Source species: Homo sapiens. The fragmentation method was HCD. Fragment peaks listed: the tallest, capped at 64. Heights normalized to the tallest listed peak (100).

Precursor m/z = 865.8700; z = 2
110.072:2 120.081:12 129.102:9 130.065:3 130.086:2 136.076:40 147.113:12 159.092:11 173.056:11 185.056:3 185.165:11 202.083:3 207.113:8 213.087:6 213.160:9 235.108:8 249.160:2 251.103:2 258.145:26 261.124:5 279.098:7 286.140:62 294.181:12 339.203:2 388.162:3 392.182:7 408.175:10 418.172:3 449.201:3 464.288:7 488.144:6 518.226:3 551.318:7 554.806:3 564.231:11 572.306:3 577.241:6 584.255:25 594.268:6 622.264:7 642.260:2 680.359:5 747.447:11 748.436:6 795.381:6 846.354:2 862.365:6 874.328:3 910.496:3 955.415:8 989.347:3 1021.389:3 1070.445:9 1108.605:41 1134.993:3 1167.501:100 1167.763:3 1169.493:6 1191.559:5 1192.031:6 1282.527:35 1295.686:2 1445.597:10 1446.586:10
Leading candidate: DGLYDPDC[+57.0215]DESGLFK [99%]
Modified residues: carbamidomethylation on C8; Theoretical neutral mass: 1729.7141 Da; Precursor mass error: +6.5 ppm; Bonds covered: 12 of 14; From protein: Epithelial cell adhesion molecule (EPCAM, P16422); Protein positions: 92-106; Taxon: Homo sapiens; Observed mass: 1729.725 Da
Peak assignments:
ion	m/z
imm F	120.081
y1-H2O+	129.102
y1-NH3+	130.086
imm Y	136.076
y1+	147.113
b2+	173.056
DP internal	213.087
YD-CO internal	251.103
a3+	258.145
YD internal	279.098
b3+	286.140
y2+	294.181
LYD internal	392.182
b4+	449.201
y4+	464.288
DPDC[+57.0215] internal	488.144
y5+	551.318
b5+	564.231
y10++	584.255
y6+	680.359
y7+	795.381
y8+	955.415
y9+	1070.445
y10+	1167.501
y11+	1282.527
y12+	1445.597